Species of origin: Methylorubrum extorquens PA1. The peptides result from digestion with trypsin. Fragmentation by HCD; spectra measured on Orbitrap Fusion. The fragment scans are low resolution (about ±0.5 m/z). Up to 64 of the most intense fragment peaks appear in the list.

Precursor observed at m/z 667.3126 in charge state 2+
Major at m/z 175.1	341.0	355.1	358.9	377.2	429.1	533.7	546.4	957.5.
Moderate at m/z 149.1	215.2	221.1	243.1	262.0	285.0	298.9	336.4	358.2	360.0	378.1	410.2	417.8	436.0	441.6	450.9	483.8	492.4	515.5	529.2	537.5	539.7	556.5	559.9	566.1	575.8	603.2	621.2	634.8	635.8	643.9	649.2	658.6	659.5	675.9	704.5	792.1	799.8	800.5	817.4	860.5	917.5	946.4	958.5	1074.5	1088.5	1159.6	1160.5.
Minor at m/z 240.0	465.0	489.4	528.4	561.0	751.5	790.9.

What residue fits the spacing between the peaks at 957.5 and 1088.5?
The step is 131.0; methionine (M) has residue mass 131.0 and matches it.

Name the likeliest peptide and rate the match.
- LEQEGREDMAR (confidence 99%)

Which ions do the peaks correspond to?
- y1, 175.1
- a2, 215.2
- b2, 243.1
- y3, 377.2
- y3 iso1, 378.1
- y7(2+), 417.8
- y9(2+), 546.4
- y5, 621.2
- prec-H2O(2+), 658.6
- y8-NH3, 946.4
- b8, 957.5
- b8 iso1, 958.5
- y9-NH3, 1074.5
- b9, 1088.5
- b10, 1159.6
- b10 iso1, 1160.5

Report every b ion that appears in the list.
b2, b8, b9 and b10.